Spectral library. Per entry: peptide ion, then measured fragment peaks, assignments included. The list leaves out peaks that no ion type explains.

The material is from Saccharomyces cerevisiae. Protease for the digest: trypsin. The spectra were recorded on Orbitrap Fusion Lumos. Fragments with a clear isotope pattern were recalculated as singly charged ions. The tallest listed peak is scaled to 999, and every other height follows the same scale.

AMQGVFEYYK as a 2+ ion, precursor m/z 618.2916
  203.08[170] b2
  310.18[320] y2
  433.21[158] internal GVFE
  440.18[150] internal FEY
  473.24[364] y3
  602.28[281] y4
  749.35[617] y5
  848.42[181] y6
  905.44[999] y7
  1015.49[642] y8-H2O
  1016.47[671] y8-NH3
  1033.50[440] y8
Est. probability: 0.99

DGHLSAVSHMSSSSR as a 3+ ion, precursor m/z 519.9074
  195.09[58] internal GH
  223.16[132] internal HL-CO
  225.10[87] internal SH
  245.13[57] y2-NH3
  251.15[150] internal HL
  310.12[537] b3
  395.20[69] a4
  396.18[230] y7^2
  423.20[122] b4
  436.22[77] y4
  439.69[202] y8^2
  443.71[118] b9-H2O^2
  452.72[117] b9^2
  489.23[90] y9^2
  492.22[64] b5-H2O
  523.25[818] y5
  563.26[106] b6-H2O
  581.27[109] b6
  615.80[88] y12-H2O^2
  654.29[999] y6
  680.34[107] b7
  749.36[171] b8-H2O
  767.37[165] b8
  791.35[251] y7
  878.38[361] y8
  977.44[61] y9
  1135.52[451] y11
  1248.60[415] y12
Est. probability: 0.99

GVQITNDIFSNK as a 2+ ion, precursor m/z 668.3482
  244.13[57] y2-NH3
  261.16[152] y2
  285.16[673] b3
  331.12[108] internal TND
  343.16[88] internal NDI
  348.19[322] y3
  398.24[56] b4
  444.21[115] internal ITND
  495.26[425] y4
  608.34[150] y5
  723.37[148] y6
  837.41[337] y7
  920.45[63] y8-H2O
  921.43[78] y8-NH3
  938.46[999] y8
  1051.54[676] y9
  1161.59[375] y10-H2O
  1162.57[128] y10-NH3
  1179.60[88] y10
Est. probability: 0.99

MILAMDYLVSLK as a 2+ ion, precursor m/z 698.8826
  185.13[46] internal LA
  187.11[12] internal VS
  199.18[39] internal IL-CO
  201.12[13] internal SL
  203.09[16] internal AM
  217.14[999] a2
  227.18[28] internal IL
  245.13[426] b2
  247.08[17] internal MD
  260.20[28] y2
  298.21[21] internal ILA
  316.17[25] internal LAM
  318.11[18] internal AMD
  347.23[174] y3
  358.22[157] b3
  376.22[12] internal YLV
  392.18[39] internal DYL
  410.14[33] internal MDY
  429.25[47] b4
  431.20[23] internal LAMD
  446.30[109] y4
  481.17[19] internal AMDY
  484.76[14] y8^2
  491.25[21] internal DYLV
  523.22[31] internal MDYL
  559.38[40] y5
  722.45[118] y6
  837.47[180] y7
  968.51[461] y8
  1039.55[617] y9
  1152.63[792] y10
  1265.71[56] y11
Est. probability: 0.99